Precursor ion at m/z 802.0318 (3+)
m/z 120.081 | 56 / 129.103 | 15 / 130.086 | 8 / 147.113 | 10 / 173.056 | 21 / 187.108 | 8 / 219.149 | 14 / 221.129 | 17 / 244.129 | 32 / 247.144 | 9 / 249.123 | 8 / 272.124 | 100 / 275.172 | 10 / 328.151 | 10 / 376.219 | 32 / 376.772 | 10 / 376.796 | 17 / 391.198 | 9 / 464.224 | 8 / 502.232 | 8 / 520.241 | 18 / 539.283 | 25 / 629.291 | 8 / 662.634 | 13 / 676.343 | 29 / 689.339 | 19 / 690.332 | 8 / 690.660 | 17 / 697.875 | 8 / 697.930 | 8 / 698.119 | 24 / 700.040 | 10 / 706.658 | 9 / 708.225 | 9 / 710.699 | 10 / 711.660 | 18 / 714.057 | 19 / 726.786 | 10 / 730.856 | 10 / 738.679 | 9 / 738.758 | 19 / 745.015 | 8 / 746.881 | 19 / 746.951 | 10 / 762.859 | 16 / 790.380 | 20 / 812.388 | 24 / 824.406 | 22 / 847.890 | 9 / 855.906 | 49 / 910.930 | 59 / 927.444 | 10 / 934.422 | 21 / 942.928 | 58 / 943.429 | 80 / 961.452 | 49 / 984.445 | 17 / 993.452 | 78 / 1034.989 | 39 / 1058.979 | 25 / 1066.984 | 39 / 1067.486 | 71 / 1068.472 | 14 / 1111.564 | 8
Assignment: GDVFTC(pam)SVM(ox)HEALHNHYTQK
Confidence: 99%
Close rivals: none
Modified residues: propionamide on C6 and oxidation on M9
Formula: C103H154N30O33S2
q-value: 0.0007
Observed mass: 2403.074 Da
Fragment ions:
120.081 immonium F
129.103 y1-H2O
130.086 y1-NH3
147.113 y1
173.056 b2
187.108 int(SV)
219.149 int(VF-CO)
221.129 int(FT-CO)
244.129 a3
247.144 int(VF)
249.123 int(FT)
272.124 b3
275.172 y2
376.219 y3
464.224 y7 2+
502.232 b5-H2O
520.241 b5
539.283 y4
676.343 y5
689.339 y11 2+
711.660 y17 3+
730.856 y12-CH4SO 2+
762.859 y12 2+
790.380 y6
812.388 y13 2+
855.906 y14 2+
910.930 y15-CH4SO 2+
927.444 y7
934.422 y15-NH3 2+
942.928 y15 2+
943.429 y15 2+ M+1
961.452 y16-CH4SO 2+
984.445 y16-H2O 2+
993.452 y16 2+
1034.989 y17-CH4SO 2+
1066.984 y17 2+
1067.486 y17 2+ M+1
1111.564 y9

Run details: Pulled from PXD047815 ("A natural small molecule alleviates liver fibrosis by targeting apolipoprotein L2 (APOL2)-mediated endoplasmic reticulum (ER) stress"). Species of origin: Homo sapiens. Protein cleavage by trypsin. Instrument and fragmentation method: Q Exactive, HCD.